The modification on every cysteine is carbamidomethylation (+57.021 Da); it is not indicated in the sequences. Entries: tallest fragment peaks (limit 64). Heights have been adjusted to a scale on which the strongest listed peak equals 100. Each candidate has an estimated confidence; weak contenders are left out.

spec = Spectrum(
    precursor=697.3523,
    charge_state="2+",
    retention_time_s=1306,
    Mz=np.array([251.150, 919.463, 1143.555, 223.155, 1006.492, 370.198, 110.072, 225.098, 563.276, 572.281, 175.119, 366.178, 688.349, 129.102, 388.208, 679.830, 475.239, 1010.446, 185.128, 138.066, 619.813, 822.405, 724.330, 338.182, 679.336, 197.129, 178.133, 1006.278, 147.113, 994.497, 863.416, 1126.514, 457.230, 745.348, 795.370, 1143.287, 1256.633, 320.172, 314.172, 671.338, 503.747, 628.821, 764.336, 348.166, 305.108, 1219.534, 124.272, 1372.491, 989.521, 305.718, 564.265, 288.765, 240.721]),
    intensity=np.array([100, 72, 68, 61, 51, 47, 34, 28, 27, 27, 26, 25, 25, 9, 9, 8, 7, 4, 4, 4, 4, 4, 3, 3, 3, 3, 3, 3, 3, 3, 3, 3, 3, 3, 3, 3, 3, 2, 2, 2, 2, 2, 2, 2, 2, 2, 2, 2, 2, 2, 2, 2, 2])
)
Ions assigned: 175.119 -> y1, 822.405 -> y7, 919.463 -> y8, 1006.492 -> y9, 503.747 -> y9++, 1143.555 -> y10, 572.281 -> y10++, 1256.633 -> y11, 628.821 -> y11++, 251.150 -> b2, 388.208 -> b3, 475.239 -> b4, 1126.514 -> y10-NH3, 563.276 -> y10-H2O++, 619.813 -> y11-H2O++, 370.198 -> b3-H2O, 457.230 -> b4-H2O, 223.155 -> a2, 688.349 -> prec-H2O++, 225.098 -> int(HS), 320.172 -> int(LHS-H2O), 338.182 -> int(LHS), 110.072 -> imm. H
Sequence: HLHSPGFLTNDR
Estimated confidence: almost certain
Mods: none
Chemical formula: C61H92N20O18
Monoisotopic mass: 1392.6898 Da
Error: +0.1 ppm
Cleavages seen: 6 of 11
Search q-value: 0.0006
Species: Psylliodes chrysocephalus
Measured neutral mass: 1392.690 Da
Residues the ladder does not order: G6-D11

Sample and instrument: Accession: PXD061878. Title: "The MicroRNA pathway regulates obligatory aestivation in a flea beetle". Sample species: Psylliodes chrysocephalus. Sample details: material: whole body, adult females (pool of 4). Enzyme: trypsin. Acquisition details: instrument Q Exactive, fragmentation HCD.